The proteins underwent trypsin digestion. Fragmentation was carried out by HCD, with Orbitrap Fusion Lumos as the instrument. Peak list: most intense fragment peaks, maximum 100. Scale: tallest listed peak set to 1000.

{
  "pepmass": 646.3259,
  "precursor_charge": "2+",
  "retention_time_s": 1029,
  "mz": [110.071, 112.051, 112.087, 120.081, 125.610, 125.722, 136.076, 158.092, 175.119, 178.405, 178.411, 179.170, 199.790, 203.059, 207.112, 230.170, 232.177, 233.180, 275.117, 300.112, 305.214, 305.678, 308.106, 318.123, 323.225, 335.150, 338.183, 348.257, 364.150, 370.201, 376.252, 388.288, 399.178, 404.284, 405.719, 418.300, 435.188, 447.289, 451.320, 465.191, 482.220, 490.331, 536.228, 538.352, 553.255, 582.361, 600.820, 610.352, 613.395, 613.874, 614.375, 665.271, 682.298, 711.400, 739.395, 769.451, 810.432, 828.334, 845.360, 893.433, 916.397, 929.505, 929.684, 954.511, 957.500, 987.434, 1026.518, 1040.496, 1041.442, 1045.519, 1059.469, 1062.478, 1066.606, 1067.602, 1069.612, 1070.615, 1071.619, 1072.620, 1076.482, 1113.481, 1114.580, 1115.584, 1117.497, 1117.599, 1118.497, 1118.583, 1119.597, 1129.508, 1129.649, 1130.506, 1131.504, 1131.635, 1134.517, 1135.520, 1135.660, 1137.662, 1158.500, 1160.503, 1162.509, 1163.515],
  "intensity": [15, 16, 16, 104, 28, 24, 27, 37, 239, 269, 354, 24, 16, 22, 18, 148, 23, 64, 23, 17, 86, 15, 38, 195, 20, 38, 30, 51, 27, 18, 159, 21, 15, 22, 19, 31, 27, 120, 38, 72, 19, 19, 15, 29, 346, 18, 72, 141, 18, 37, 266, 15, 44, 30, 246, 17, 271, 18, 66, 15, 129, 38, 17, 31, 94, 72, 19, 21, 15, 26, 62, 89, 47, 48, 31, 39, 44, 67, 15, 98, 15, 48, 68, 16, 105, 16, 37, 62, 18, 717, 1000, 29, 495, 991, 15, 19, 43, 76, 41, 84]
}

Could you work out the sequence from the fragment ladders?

Precursor neutral mass is 1290.637 Da (m/z 646.3259, charge state 2+).

y ions, from the C-terminus, starting at water plus a proton (19.018):
y1 175.119: +156.101 = R
y2 335.150: +160.031 = C(+57.02)
y3 482.220: +147.070 = F
y4 553.255: +71.035 = A
y5 682.298: +129.043 = E
y6 845.360: +163.062 = Y
y7 916.397: +71.037 = A
Last y ion to whole peptide (MH+): 375.25 = A with the terminal +304.21

From a start of one proton (1.007), the b ions read from the N-terminal end:
b1 376.252: +375.245 = A with the terminal +304.21
b2 447.289: +71.037 = A
b3 610.352: +163.063 = Y
b4 739.395: +129.043 = E
b5 810.432: +71.037 = A
b6 957.500: +147.068 = F
MH+ - H2O - last b ion: 316.13 = maybe C(+57.02) + R; order not shown

The matched peptide is (tmtpro)-AAYEAFC(cam)R, calculated mass 1290.635 Da.

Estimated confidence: very strong
Peaks accounted for: [(112.087, "imm R-NH3"), (120.081, "imm F"), (136.076, "imm Y"), (158.092, "y1-NH3"), (175.119, "y1"), (305.214, "whole tag"), (318.123, "y2-NH3"), (335.150, "y2"), (348.257, "a1"), (364.150, "int. AYE"), (376.252, "b1"), (435.188, "int. AYEA"), (447.289, "b2"), (465.191, "y3-NH3"), (482.220, "y3"), (536.228, "y4-NH3"), (553.255, "y4"), (582.361, "a3"), (610.352, "b3"), (665.271, "y5-NH3"), (682.298, "y5"), (711.400, "a4"), (739.395, "b4"), (810.432, "b5"), (828.334, "y6-NH3"), (845.360, "y6"), (916.397, "y7"), (929.505, "a6"), (957.500, "b6")]